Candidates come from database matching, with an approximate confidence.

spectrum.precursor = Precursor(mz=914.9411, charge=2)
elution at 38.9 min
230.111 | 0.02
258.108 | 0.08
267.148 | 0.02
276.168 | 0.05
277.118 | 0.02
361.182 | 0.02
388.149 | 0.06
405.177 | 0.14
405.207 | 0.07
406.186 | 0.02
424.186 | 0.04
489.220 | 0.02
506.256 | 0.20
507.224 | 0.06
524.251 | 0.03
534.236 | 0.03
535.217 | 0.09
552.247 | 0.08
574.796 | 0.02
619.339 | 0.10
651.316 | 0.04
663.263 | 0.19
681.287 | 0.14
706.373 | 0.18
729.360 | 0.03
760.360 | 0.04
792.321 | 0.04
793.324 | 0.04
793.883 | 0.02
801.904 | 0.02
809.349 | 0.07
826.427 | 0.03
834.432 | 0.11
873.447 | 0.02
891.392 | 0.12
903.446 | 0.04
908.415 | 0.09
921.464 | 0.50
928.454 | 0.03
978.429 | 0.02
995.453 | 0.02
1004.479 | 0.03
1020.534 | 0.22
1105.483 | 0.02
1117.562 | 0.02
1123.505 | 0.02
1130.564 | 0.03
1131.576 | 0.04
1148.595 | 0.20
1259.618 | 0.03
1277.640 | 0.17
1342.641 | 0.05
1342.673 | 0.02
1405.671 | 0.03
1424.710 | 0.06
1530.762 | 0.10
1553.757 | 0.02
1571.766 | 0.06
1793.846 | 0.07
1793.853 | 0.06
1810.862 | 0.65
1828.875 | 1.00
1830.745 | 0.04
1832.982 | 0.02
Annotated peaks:
a2: 230.111
b2: 258.108
y2: 276.168
internal EF: 277.118
b3-NH3: 388.149
b3: 405.177
y3: 405.207
internal EFF: 424.186
y4: 506.256
a4: 524.251
b4-H2O: 534.236
b4-NH3: 535.217
b4: 552.247
y10^2+: 574.796
y5: 619.339
b5: 681.287
y6: 706.373
b6-NH3: 792.321
b6: 809.349
y7: 834.432
b7-NH3: 891.392
y8-H2O: 903.446
b7: 908.415
y8: 921.464
b8-NH3: 978.429
b8: 995.453
y9: 1020.534
b9-H2O: 1105.483
b9: 1123.505
y10-H2O: 1130.564
y10-NH3: 1131.576
y10: 1148.595
y11-H2O: 1259.618
y11: 1277.640
y12: 1424.710
y13-H2O: 1553.757
y13: 1571.766
prec: 1828.875
Candidate sequences:
1. QEFFEQVSQSITETR [very strong, 99%]
Modifications: none; Elemental formula: C79H121N21O29; Share of listed intensity explained: 71%; Bond coverage: 12 of 14; Protein: Membrane fusion protein (MFP) family protein (rsaE, A0A0H3C6E1); Location: 252-266; Protein's organism: Caulobacter vibrioides; Precursor neutral mass: 1827.868 Da

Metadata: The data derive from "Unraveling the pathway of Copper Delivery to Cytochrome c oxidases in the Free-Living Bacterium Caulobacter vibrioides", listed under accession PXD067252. The sample was taken from Caulobacter vibrioides NA1000. Sample conditions: strain: NA1000; material: whole cells. For digestion, trypsin was used. Instrument for these spectra: timsTOF Pro.